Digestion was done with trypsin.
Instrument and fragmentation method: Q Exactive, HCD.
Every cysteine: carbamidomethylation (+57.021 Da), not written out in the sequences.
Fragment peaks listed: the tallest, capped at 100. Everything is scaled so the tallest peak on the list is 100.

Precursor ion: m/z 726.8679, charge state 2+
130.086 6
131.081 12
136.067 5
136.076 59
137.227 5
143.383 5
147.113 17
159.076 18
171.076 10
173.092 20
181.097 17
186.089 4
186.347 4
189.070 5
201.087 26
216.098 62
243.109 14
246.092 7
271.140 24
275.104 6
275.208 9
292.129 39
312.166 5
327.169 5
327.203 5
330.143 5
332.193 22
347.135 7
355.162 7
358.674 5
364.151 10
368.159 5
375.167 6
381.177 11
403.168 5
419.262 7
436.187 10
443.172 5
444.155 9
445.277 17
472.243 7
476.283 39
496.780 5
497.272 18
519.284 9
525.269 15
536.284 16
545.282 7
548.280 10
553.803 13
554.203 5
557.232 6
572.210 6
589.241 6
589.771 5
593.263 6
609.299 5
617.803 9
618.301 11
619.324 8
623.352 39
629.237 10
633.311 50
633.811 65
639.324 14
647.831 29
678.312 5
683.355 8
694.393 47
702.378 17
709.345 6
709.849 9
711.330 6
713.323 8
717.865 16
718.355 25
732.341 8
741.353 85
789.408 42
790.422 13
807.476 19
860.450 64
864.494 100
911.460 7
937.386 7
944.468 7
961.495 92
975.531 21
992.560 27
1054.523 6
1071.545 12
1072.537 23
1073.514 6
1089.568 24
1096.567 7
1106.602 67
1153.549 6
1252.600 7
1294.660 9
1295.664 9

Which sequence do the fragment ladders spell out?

The precursor, m/z 726.8679 with charge state 2+, has neutral mass 1451.721 Da.

y series from the C-terminal end, starting value H2O + H+ (19.018):
y1 147.113: +128.095 = K
y2 275.208: +128.095 = K
y4 419.262: +144.054 = a mass that would fit G + S
y5 476.283: +57.021 = G
y6 623.352: +147.069 = F
y7 694.393: +71.041 = A
y8 807.476: +113.083 = L/I
y9 864.494: +57.018 = G
y10 992.560: +128.066 = Q
y11 1106.602: +114.042 = N
y13 1294.660: +188.058 = a mass that would fit G + M
Subtracting the last y ion from MH+: 158.07 = a mass that would fit A + S, or G + T

b ladder, read from the N-terminal end, beginning with a proton (1.007):
b2 159.076: +158.069 = a mass that would fit A + S, or G + T
b3 216.098: +57.022 = G
b4 347.135: +131.037 = M
b6 589.241: +242.106 = a mass that would fit N + Q

That gives <158.069>GMNQGLAFG<144.054>KK; these steps do not settle the rest. I and L are not distinguished.

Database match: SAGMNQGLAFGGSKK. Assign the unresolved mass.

SA weighs 158.069, for the gap of 158.069.
GS weighs 144.053, for the gap of 144.054.
The whole peptide comes to 1451.719 Da, against 1451.721 measured.

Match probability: 99%
Ion assignments:
y1-NH3: 130.086
a2: 131.081
y1: 147.113
b2: 159.076
b3: 216.098
y2: 275.208
b4: 347.135
y4: 419.262
b5-H2O: 443.172
b5-NH3: 444.155
y5: 476.283
y10^2+: 496.780
y11-NH3^2+: 545.282
y11^2+: 553.803
b6-NH3: 572.210
b6: 589.241
y12^2+: 619.324
y6: 623.352
b7-NH3: 629.237
y13-NH3^2+: 639.324
y13^2+: 647.831
y14^2+: 683.355
y7: 694.393
p-H2O^2+: 717.865
p-NH3^2+: 718.355
y8: 807.476
y9: 864.494
y10-NH3: 975.531
y10: 992.560
y11-NH3: 1089.568
y11: 1106.602
y13: 1294.660
y13 iso1: 1295.664